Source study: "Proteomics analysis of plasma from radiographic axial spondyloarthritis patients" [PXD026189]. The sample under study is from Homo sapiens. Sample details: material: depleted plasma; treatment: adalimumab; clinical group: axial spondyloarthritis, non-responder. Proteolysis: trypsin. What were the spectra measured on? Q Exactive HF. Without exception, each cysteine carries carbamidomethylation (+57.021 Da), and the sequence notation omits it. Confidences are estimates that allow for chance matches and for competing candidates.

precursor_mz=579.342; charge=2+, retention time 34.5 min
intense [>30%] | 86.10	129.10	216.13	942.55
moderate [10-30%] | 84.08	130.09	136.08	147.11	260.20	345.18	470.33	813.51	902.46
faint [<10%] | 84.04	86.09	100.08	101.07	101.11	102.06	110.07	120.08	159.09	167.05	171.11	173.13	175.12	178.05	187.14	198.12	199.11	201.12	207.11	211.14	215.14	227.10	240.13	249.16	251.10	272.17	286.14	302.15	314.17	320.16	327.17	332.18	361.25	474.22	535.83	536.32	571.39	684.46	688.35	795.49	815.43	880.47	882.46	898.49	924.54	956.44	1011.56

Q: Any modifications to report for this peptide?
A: Yes, the peptide has deamidation on Q4.

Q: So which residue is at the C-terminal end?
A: The residue is lysine (K).

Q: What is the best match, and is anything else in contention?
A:
1. SKEQ(+0.98)LTPLIK - confident

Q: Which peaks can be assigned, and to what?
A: [(84.04, "Imm-E-H2O"), (84.08, "Imm-K-NH3"), (86.10, "Imm-L/I"), (101.11, "Imm-K"), (102.06, "Imm-E"), (129.10, "y1-H2O"), (130.09, "y1-NH3"), (147.11, "y1"), (187.14, "LT-CO internal"), (198.12, "b2-H2O"), (199.11, "b2-NH3"), (211.14, "PL internal"), (215.14, "LT internal"), (216.13, "b2"), (260.20, "y2"), (327.17, "b3-H2O"), (345.18, "b3"), (470.33, "y4"), (474.22, "b4"), (535.83, "y9^2+"), (571.39, "y5"), (684.46, "y6"), (688.35, "b6"), (795.49, "y7-H2O"), (813.51, "y7"), (880.47, "b8-H2O"), (898.49, "b8"), (924.54, "y8-H2O"), (942.55, "y8"), (1011.56, "b9")]

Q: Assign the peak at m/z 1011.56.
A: m/z 1011.56, ion b9, the first 9 residues (SKEQLTPLI), charge 1+.

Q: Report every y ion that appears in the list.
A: y1, y2, y4, y5, y6, y7, y8 and y9.